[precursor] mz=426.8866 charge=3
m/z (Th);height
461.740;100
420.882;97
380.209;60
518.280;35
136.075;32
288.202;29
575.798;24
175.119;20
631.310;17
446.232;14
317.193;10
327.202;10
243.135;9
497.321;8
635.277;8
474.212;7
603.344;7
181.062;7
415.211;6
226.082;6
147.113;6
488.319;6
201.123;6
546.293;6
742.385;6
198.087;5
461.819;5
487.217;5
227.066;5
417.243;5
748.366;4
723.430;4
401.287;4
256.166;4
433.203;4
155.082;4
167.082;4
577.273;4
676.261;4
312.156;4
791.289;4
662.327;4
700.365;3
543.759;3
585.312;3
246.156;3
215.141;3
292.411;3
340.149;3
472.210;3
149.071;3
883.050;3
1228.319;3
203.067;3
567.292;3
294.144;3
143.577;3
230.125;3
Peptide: QDIYGREELR
Reliability: 99%
Modified residues: none; Theoretical neutral mass: 1277.6364 Da; Precursor neutral mass: 1277.638 Da; Cleavage: one end was not made by the enzyme; Residues the ladder does not order: none
Ions assigned: y7 2+ = 461.740; parent-H2O 3+ = 420.882; y6 2+ = 380.209; y8 2+ = 518.280; Imm-Y = 136.075; y2 = 288.202; y9 2+ = 575.798; y1 = 175.119; int. EL = 243.135; b2-H2O = 226.082; y4 = 546.293; y6-NH3 = 742.385; b8-H2O 2+ = 487.217; b2-NH3 = 227.066; y3 = 417.243; b5 = 577.273; b9-H2O 2+ = 543.759; b3-NH3 = 340.149; y9-NH3 2+ = 567.292

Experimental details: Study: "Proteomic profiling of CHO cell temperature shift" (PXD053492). The sample was sourced from Cricetulus griseus. Conditions of this sample: strain: CHO-K1 (monoclonal antibody producing); material: cells; medium: SFM-II; treatment: temperature shift to 31 °C. Peptides were generated by digestion with trypsin. Precursors were fragmented using HCD; instrument: Orbitrap Eclipse.